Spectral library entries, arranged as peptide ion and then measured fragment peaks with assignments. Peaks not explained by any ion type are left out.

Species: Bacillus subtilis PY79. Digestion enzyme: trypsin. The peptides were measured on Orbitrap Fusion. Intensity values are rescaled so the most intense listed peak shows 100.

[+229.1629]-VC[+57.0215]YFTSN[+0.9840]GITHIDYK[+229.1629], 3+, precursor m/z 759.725
110.071	74	imm H
120.081	16	imm F
136.076	11	imm Y
223.156	18	internal HI-CO
230.170	100	cleaved tag
239.114	23	internal TH
251.150	7	internal HI
301.244	16	a(1)
329.239	20	b(1)
376.276	47	y(1)
452.759	7	y(5)^2
489.270	40	b(2)
539.341	80	y(2)
624.340	22	a(3)
652.334	48	b(3)
654.368	92	y(3)
767.452	57	y(4)
771.409	17	a(4)
799.403	43	b(4)
882.437	7	b(5)-H2O
900.452	30	b(5)
904.513	12	y(5)
969.474	10	b(6)-H2O
987.483	23	b(6)
1102.510	35	b(7)
1131.534	10	a(8)
1141.522	9	b(8)-H2O
1159.533	40	b(8)
1272.615	10	b(9)
1355.654	13	b(10)-H2O
1373.662	8	b(10)
Match probability: 99%

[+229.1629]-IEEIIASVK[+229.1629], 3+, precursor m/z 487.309
230.171	36	cleaved tag
315.260	4	a(1)
343.255	9	b(1)
376.277	50	y(1)
444.303	3	a(2)
472.298	16	b(2)
475.345	20	y(2)
562.378	35	y(3)
573.346	15	a(3)
601.341	100	b(3)
615.404	7	y(4)-H2O
633.415	33	y(4)
686.430	16	a(4)
714.425	75	b(4)
746.499	3	y(5)
827.509	13	b(5)
967.567	5	b(7)-H2O
Match probability: 99%

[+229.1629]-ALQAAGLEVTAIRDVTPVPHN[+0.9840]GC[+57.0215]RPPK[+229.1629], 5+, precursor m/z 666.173
110.072	17	imm H
230.171	26	cleaved tag
235.120	16	internal PH
301.208	12	b(1)
376.277	17	y(1)
414.293	19	b(2)
542.352	35	b(3)
570.383	30	y(3)
613.389	35	b(4)
684.426	21	b(5)
741.448	51	b(6)
943.535	87	y(6)
983.575	16	b(8)
1041.540	15	y(7)-NH3
1058.563	100	y(7)
1195.623	54	y(8)
1292.673	63	y(9)
1638.943	36	b(14)
1738.011	17	b(15)
1811.064	22	a(16)
1821.045	40	b(16)-H2O
1839.050	44	b(16)
2007.184	21	a(18)
2035.176	13	b(18)
2344.284	12	y(19)
2473.326	13	y(20)
2643.431	10	y(22)
Match probability: 99%